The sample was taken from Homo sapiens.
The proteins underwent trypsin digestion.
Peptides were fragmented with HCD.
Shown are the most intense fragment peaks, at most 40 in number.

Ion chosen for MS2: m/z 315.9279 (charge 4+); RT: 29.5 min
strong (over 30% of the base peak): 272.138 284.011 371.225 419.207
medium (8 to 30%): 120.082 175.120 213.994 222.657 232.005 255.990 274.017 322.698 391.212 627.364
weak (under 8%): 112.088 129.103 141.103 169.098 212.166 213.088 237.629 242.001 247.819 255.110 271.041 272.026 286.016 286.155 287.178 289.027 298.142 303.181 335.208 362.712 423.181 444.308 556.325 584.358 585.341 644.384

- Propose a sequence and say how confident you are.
  RDFTPAELRR (0.99)

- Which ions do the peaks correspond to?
  112.088	immonium R-17
120.082	immonium F
141.103	PA-28 internal
169.098	PA internal
175.120	y1
222.657	y3^2
247.819	y6^3
255.110	b2-17
272.138	b2
287.178	y4^2
298.142	PAE internal
322.698	y5^2
362.712	y6-17^2
371.225	y6^2
391.212	a3
419.207	b3
444.308	y3
556.325	y4-17
627.364	y5-17
644.384	y5

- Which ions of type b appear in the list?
  b2 and b3.